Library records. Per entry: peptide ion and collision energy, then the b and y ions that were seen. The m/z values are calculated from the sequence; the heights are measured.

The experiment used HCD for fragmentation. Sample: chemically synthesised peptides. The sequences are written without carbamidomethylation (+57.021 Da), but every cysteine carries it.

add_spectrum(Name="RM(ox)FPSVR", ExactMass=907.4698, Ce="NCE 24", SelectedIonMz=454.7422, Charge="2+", msms=[
    (175.119,10000,"y1"),
    (274.187,400,"y2"),
    (304.144,400,"b2"),
    (318.152,300,"b5(2+)"),
    (376.692,400,"y6(2+)"),
    (451.212,1200,"b3"),
    (458.272,1400,"y4"),
    (605.341,1600,"y5"),
    (635.297,1899,"b5"),
    (734.365,5098,"b6"),
    (752.376,2100,"y6")
])

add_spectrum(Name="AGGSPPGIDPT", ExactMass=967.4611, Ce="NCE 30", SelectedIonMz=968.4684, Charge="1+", msms=[
    (217.118,300,"y2"),
    (273.119,300,"b4"),
    (332.145,300,"y3"),
    (370.172,800,"b5"),
    (467.225,300,"b6"),
    (524.246,600,"b7"),
    (599.304,1000,"y6"),
    (637.330,2500,"b8"),
    (696.356,10000,"y7"),
    (752.357,1300,"b9"),
    (783.388,200,"y8")
])

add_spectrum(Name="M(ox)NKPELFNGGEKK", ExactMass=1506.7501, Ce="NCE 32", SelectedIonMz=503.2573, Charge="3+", msms=[
    (147.113,2600,"y1"),
    (259.650,900,"y5(2+)"),
    (262.086,1000,"b2"),
    (275.208,3101,"y2"),
    (316.672,1400,"y6(2+)"),
    (365.184,1100,"b6(2+)"),
    (390.206,1300,"y7(2+)"),
    (404.250,300,"y3"),
    (446.748,400,"y8(2+)"),
    (461.272,1000,"y4"),
    (495.739,400,"b8(2+)"),
    (518.293,6899,"y5"),
    (524.250,300,"b9(2+)"),
    (559.796,3000,"y10(2+)"),
    (616.276,3899,"b5"),
    (617.282,1200,"b11(2+)"),
    (623.843,1000,"y11(2+)"),
    (632.336,10000,"y6"),
    (680.865,300,"y12(2+)"),
    (729.360,5000,"b6"),
    (779.405,3301,"y7"),
    (876.428,900,"b7"),
    (892.489,800,"y8"),
    (990.471,300,"b8"),
    (1021.531,300,"y9"),
    (1118.584,600,"y10")
])

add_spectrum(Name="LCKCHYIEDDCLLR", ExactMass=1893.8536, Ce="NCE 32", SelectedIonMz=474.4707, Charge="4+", msms=[
    (175.119,3401,"y1"),
    (201.147,300,"y3(2+)"),
    (274.122,1300,"b2"),
    (281.163,300,"y4(2+)"),
    (288.203,10000,"y2"),
    (401.287,6299,"y3"),
    (431.689,1000,"b6(2+)"),
    (488.231,900,"b7(2+)"),
    (552.752,900,"b8(2+)"),
    (561.318,1600,"y4"),
    (610.265,1500,"b9(2+)"),
    (667.779,2600,"b10(2+)"),
    (699.307,500,"b5"),
    (747.794,300,"b11(2+)"),
    (862.370,900,"b6"),
    (975.454,600,"b7"),
    (1334.550,200,"b10")
])

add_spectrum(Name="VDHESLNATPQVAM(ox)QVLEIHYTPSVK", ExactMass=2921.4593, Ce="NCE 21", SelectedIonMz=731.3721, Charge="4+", msms=[
    (398.185,100,"b7(2+)"),
    (433.704,800,"b8(2+)"),
    (484.228,1899,"b9(2+)"),
    (537.285,200,"y9(2+)"),
    (544.620,100,"y14(3+)"),
    (577.643,200,"y15(3+)"),
    (596.783,300,"b11(2+)"),
    (643.361,100,"y11(2+)"),
    (646.318,500,"b12(2+)"),
    (652.680,10000,"y17(3+)"),
    (681.320,100,"b6"),
    (681.836,100,"b13(2+)"),
    (686.363,400,"y18(3+)"),
    (707.390,200,"y12(2+)"),
    (780.908,500,"y13(2+)"),
    (795.363,300,"b7"),
    (816.427,1801,"y14(2+)"),
    (865.961,900,"y15(2+)"),
    (866.400,1200,"b8"),
    (929.990,400,"y16(2+)"),
    (967.448,2600,"b9"),
    (978.517,6401,"y17(2+)")
])

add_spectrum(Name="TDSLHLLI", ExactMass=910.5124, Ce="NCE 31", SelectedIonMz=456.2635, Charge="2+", msms=[
    (132.102,10000,"y1"),
    (217.082,5601,"b2"),
    (245.186,5400,"y2"),
    (334.174,1801,"b6(2+)"),
    (495.329,2000,"y4"),
    (554.257,7002,"b5"),
    (667.341,6401,"b6"),
    (695.445,2800,"y6"),
    (780.425,1899,"b7"),
    (810.472,1500,"y7")
])

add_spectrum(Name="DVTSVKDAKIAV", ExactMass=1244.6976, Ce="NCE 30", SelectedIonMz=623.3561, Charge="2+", msms=[
    (118.086,2100,"y1"),
    (189.123,6802,"y2"),
    (215.103,10000,"b2"),
    (302.207,2700,"y3"),
    (316.150,2300,"b3"),
    (501.340,2400,"y5"),
    (516.308,7500,"y10(2+)"),
    (529.298,9399,"b10(2+)"),
    (564.817,8999,"b11(2+)"),
    (565.843,2300,"y11(2+)"),
    (744.461,3501,"y7"),
    (745.373,2000,"b7"),
    (816.410,3899,"b8"),
    (930.562,2400,"y9"),
    (944.505,6401,"b9"),
    (1031.609,2700,"y10"),
    (1057.589,3301,"b10")
])

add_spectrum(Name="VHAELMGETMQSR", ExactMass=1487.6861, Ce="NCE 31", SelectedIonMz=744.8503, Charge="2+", msms=[
    (175.119,400,"y1"),
    (237.135,7402,"b2"),
    (262.151,300,"y2"),
    (308.172,2700,"b3"),
    (390.210,200,"y3"),
    (437.214,1700,"b4"),
    (521.250,400,"y4"),
    (550.298,1200,"b5"),
    (622.298,1200,"y5"),
    (681.339,600,"b6"),
    (695.316,3701,"y12(2+)"),
    (751.340,400,"y6"),
    (808.362,3701,"y7"),
    (867.403,200,"b8"),
    (939.402,3799,"y8"),
    (1052.486,2900,"y9"),
    (1181.529,3899,"y10"),
    (1252.566,10000,"y11")
])

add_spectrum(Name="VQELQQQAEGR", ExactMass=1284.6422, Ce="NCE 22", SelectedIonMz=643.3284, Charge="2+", msms=[
    (228.134,10000,"b2"),
    (232.140,3572,"y2"),
    (357.177,5713,"b3"),
    (361.183,2142,"y3"),
    (432.220,2856,"y4"),
    (470.261,2856,"b4"),
    (529.765,1428,"y9(2+)"),
    (560.279,2856,"y5"),
    (593.794,3572,"y10(2+)"),
    (598.320,2142,"b5"),
    (688.337,5000,"y6"),
    (726.378,1428,"b6"),
    (816.396,5713,"y7"),
    (854.437,1428,"b7"),
    (925.474,714,"b8"),
    (929.480,4285,"y8"),
    (1054.516,1428,"b9"),
    (1058.522,10000,"y9")
])

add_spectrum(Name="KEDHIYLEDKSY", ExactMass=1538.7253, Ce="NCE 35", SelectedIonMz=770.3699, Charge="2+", msms=[
    (182.081,5000,"y1"),
    (258.145,1000,"b2"),
    (269.113,5000,"y2"),
    (373.172,5667,"b3"),
    (393.693,1000,"b6(2+)"),
    (397.208,3999,"y3"),
    (450.235,1000,"b7(2+)"),
    (510.231,7998,"b4"),
    (512.235,2333,"y4"),
    (514.756,667,"b8(2+)"),
    (572.269,1000,"b9(2+)"),
    (623.315,10000,"b5"),
    (636.317,1333,"b10(2+)"),
    (641.278,1000,"y5"),
    (679.833,3999,"b11(2+)"),
    (754.362,1333,"y6"),
    (786.378,4666,"b6"),
    (899.462,3332,"b7"),
    (917.425,1333,"y7"),
    (1028.505,2333,"b8"),
    (1030.509,333,"y8"),
    (1143.532,3332,"b9"),
    (1167.568,333,"y9"),
    (1271.627,333,"b10")
])

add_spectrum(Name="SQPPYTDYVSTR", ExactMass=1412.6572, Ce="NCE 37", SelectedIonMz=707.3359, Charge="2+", msms=[
    (175.119,1200,"y1"),
    (216.098,3201,"b2"),
    (363.199,800,"y3"),
    (462.267,800,"y4"),
    (551.264,2700,"y9(2+)"),
    (599.791,10000,"y10(2+)"),
    (625.330,4600,"y5"),
    (740.357,2100,"y6"),
    (841.405,5498,"y7"),
    (1004.468,5200,"y8"),
    (1101.521,8999,"y9"),
    (1198.574,5698,"y10")
])